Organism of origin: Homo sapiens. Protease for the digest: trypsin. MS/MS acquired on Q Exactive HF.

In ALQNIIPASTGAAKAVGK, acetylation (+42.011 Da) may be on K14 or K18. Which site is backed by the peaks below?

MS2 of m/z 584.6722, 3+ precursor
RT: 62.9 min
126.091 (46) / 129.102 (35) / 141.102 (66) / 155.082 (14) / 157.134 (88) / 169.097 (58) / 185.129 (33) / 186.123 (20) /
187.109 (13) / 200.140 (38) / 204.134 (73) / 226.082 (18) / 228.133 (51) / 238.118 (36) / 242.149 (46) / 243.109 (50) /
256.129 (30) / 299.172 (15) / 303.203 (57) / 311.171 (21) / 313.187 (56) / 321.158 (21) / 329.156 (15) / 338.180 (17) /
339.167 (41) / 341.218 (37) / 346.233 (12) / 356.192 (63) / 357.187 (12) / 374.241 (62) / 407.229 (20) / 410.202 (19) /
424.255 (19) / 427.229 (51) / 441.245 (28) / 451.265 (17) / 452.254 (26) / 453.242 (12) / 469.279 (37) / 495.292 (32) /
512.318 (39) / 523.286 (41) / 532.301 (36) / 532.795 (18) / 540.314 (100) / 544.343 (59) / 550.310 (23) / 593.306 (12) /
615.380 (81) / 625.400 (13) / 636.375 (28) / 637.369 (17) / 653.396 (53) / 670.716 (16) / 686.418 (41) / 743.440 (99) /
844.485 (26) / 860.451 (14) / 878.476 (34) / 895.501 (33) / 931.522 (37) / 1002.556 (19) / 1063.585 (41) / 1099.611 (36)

The modification must be on K14, not on K18, to fit y2 at 204.134, y3 at 303.203 and y4 at 374.241. The site turns out to be K14: ALQNIIPASTGAAK(+42.01)AVGK.

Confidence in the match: 0.99
Matched peaks:
126.091	K(ac)-NH3 immonium
129.102	y1-H2O
141.102	int(PA-CO)
157.134	a2
169.097	int(PA)
185.129	b2
186.123	y2-H2O
187.109	y2-NH3
200.140	int(NI-CO)
204.134	y2
228.133	int(NI)
238.118	int(PAS-H2O)
242.149	int(LQ)
243.109	int(QN)
256.129	int(PAS)
303.203	y3
313.187	b3
341.218	int(NII)
356.192	int(LQN)
374.241	y4
410.202	b4-NH3
427.229	b4
469.279	int(LQNI)
512.318	a5
523.286	b5-NH3
540.314	b5
544.343	y5
550.310	y12++
615.380	y6
625.400	a6
636.375	b6-NH3
653.396	b6
686.418	y7
743.440	y8
844.485	y9
931.522	y10
1002.556	y11
1099.611	y12